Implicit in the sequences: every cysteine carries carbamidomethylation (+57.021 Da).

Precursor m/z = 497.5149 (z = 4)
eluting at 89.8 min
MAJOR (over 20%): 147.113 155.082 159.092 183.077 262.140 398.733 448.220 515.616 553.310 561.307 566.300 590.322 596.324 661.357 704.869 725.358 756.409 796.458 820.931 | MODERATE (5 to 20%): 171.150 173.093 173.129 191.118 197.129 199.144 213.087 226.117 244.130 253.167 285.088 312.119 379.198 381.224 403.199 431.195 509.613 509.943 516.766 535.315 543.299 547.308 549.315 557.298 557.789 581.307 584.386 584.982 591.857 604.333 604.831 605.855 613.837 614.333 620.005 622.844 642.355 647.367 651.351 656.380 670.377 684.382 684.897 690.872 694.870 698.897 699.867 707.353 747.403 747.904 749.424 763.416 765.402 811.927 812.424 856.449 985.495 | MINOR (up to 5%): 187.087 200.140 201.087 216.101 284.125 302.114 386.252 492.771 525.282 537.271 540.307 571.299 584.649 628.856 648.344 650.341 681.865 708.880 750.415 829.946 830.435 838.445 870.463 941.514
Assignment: EAELRSGIVRNNSLWDK [confident, 99%]
Modified residues: none; Calculated monoisotopic mass: 1986.0283 Da; Precursor error: +1.1 ppm; Intensity explained: 58%; Cleavages seen: 13 of 16; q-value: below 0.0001
Peak annotations:
  147.11 y1
  159.09 immonium W
  173.09 a2
  183.08 b2-H2O
  201.09 b2
  216.10 y3-NH3²⁺
  244.13 y2-H2O
  262.14 y2
  302.11 int WD
  312.12 b3-H2O
  431.20 y3-NH3
  448.22 y3
  515.62 y13³⁺
  516.77 y8²⁺
  543.30 y4-H2O
  547.31 b10-H2O²⁺
  553.31 y14³⁺
  557.30 y9-H2O²⁺
  557.79 y9-NH3²⁺
  561.31 y4
  566.30 y9²⁺
  581.31 b5-H2O
  596.32 y15³⁺
  604.33 b11-H2O²⁺
  604.83 b11-H2O²⁺ isotope
  613.84 y10-H2O²⁺
  614.33 y10-NH3²⁺
  620.01 y16³⁺
  622.84 y10²⁺
  651.35 y11²⁺
  661.36 b12-H2O²⁺
  694.87 y12²⁺
  704.87 b13-H2O²⁺
  725.36 b7-H2O
  838.45 b8-H2O
  856.45 b8

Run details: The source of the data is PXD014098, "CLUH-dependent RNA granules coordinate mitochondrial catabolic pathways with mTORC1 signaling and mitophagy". The sample was taken from Mus musculus. The peptides result from digestion with trypsin. Instrument: Q Exactive, HCD.